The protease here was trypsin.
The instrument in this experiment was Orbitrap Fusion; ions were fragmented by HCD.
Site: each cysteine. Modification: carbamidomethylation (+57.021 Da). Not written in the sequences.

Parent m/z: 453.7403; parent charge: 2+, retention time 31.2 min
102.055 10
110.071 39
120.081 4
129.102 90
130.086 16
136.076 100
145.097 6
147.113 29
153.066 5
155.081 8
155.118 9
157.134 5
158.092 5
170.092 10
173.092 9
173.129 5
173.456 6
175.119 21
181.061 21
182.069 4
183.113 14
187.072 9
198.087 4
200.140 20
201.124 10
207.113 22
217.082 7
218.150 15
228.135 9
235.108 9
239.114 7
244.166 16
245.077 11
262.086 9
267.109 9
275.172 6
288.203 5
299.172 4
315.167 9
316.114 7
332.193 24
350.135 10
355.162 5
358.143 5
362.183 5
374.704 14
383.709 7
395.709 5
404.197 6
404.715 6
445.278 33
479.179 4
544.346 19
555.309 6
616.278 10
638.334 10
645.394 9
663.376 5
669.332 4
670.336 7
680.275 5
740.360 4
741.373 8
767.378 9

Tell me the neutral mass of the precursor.
Result 905.466 Da; calc: (m/z − 1.00728) × 2.

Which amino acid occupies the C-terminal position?
Lysine [K].

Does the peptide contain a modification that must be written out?
Yes, this peptide carries oxidation on M2.

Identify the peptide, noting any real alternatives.
NM(+15.99)TVINAK
Conf.: 99%

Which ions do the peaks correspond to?
| m/z | ion |
|---|---|
| 129.102 | y1-H2O |
| 130.086 | y1-NH3 |
| 147.113 | y1 |
| 198.087 | b2-CH4SO |
| 200.140 | y2-H2O |
| 201.124 | y2-NH3 |
| 218.150 | y2 |
| 262.086 | b2 |
| 299.172 | int(INA) |
| 315.167 | y3-NH3 |
| 332.193 | y3 |
| 445.278 | y4 |
| 544.346 | y5 |
| 645.394 | y6 |